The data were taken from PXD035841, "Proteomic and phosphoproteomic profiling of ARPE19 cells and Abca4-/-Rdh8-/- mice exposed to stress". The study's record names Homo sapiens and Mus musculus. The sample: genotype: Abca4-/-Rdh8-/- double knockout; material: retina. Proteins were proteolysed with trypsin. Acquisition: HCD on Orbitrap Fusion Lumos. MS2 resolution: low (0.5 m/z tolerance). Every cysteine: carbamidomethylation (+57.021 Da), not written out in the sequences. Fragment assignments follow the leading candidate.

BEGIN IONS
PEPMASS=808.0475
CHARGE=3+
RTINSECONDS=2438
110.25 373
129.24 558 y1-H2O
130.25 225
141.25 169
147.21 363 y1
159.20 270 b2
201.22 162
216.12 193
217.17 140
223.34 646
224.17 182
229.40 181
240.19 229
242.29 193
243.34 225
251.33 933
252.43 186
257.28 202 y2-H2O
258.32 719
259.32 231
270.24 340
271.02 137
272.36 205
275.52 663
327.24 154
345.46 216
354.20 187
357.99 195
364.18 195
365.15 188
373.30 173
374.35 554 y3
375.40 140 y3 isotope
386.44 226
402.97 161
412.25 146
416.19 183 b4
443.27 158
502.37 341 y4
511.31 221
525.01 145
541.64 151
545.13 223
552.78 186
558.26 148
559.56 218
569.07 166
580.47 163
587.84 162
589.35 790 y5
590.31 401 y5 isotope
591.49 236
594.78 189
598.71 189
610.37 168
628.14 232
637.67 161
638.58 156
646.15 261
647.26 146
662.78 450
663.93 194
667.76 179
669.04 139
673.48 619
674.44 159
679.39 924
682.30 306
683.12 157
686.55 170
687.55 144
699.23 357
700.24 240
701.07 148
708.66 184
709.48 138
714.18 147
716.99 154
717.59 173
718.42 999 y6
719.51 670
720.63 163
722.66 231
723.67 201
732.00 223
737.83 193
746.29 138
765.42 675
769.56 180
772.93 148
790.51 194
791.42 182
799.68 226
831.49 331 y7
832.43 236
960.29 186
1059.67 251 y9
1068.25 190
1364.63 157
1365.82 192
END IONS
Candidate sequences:
* ASEQETAKEEDGSVELESQVQK via the M+1 peak (confidence 0.85)
Chemical formula: C98H161N27O44 | Share of listed intensity explained: 20% | Cleavages seen: 9 of 21 | Residues whose order the peaks leave open: A1-S2, E3-Q4, E5-S13, V14-E15, V20-Q21